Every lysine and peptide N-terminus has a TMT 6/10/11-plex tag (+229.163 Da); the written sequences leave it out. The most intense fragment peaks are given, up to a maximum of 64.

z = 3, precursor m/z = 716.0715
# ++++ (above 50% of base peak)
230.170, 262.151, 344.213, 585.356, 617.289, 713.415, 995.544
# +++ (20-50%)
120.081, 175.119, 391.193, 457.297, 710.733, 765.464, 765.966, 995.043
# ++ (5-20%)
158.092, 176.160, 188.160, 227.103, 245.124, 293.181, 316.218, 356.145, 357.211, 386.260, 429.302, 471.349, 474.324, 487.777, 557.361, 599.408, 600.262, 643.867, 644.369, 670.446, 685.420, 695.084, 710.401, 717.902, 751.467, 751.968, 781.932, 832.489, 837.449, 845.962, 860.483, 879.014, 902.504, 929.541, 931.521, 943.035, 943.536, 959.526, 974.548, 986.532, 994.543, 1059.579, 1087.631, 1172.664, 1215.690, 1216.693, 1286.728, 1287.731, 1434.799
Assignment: NLQQFAQLKPEESR
Confidence in the match: near certain, 99%
Not ruled out: n/a
Modifications: only the fixed ones
Cleavages seen: 12 of 13
Source protein: RE14391p (Sec63, Q9VS57)
Position in protein: 407-420
Organism: Drosophila melanogaster
Order taken from the database: P10-E11
Annotation: 230.17: intact tag; 262.15: y(2); 617.29: y(5); 344.21: b(1); 713.42: b(4); 585.36: b(3); 765.97: b(9)²⁺ 13C; 457.30: b(2); 710.73: prec-NH3³⁺ 13C; 175.12: y(1); 765.46: b(9)²⁺; 120.08: imm(F); 391.19: y(3); 860.48: b(5); 931.52: b(6); 429.30: a(2); 710.40: prec-NH3³⁺; 1059.58: b(7); 974.55: y(6); 600.26: y(5)-NH3; 316.22: a(1); 1087.63: y(7); 1287.73: y(9) 13C; 685.42: a(4); 1172.66: b(8); 356.15: internal-PEE; 1286.73: y(9); 557.36: a(3); 227.10: internal-PE; 1216.69: y(8) 13C; 158.09: y(1)-NH3; 245.12: y(2)-NH3; 644.37: y(9)²⁺ 13C; 1215.69: y(8); 832.49: a(5); 943.04: b(12)²⁺; 670.45: internal-AQLK; 643.87: y(9)²⁺; 599.41: internal-QLK; 471.35: internal-LK; 487.78: y(6)²⁺

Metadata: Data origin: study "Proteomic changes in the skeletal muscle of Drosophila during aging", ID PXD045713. The sample was sourced from Drosophila melanogaster. Protease for the digest: trypsin. Instrument used: Orbitrap Fusion. Fragmentation used: HCD.